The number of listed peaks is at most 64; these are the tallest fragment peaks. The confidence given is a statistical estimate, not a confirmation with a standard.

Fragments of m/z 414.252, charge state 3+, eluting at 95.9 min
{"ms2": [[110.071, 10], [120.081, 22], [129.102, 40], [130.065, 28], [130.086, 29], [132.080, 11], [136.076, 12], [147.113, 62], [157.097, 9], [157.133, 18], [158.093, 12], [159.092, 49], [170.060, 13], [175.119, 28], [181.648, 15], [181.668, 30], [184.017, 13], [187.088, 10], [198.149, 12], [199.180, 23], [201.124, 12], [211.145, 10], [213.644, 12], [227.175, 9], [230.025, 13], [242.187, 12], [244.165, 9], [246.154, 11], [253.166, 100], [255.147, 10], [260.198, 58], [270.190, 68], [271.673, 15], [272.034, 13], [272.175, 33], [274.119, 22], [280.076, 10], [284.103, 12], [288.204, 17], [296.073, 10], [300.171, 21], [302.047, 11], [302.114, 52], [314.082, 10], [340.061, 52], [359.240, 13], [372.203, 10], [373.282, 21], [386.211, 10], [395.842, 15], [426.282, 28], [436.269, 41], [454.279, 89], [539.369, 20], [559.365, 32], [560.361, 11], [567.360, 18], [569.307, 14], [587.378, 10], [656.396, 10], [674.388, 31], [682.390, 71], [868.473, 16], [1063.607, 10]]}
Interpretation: IRPSLDWLIK (99%)
PTMs: none
Formula: C59H97N15O14
Cleavages seen: 7 of 9
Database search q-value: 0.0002
Protein: Putative antitoxin VapB45 (vapB45, O53464)
Species: Mycobacterium tuberculosis
Order not shown by the fragments: I1-R2, P3-S4
Identified fragments: y1 = 147.113 | y2 = 260.198 | y3 = 373.282 | y4 = 559.365 | y5 = 674.388 | b2 = 270.190 | b4 = 454.279 | b5 = 567.360 | b6 = 682.390 | b7 = 868.473 | y1-H2O = 129.102 | y1-NH3 = 130.086 | y2-H2O = 242.187 | y4-NH3²⁺ = 271.673 | b2-NH3 = 253.166 | b3-H2O²⁺ = 175.119 | b4-H2O = 436.269 | a4 = 426.282 | a5 = 539.369 | internal LI-CO = 199.180 | internal SL = 201.124 | internal LI = 227.175 | internal WL-CO = 272.175 | internal DW-CO = 274.119 | internal WL = 300.171 | internal DW = 302.114 | imm(W) = 159.092

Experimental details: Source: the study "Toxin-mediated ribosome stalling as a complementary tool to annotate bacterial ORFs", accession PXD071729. Sampled organism(s): Mycobacterium tuberculosis H37Rv. enzyme=trypsin. Measured on Orbitrap Eclipse.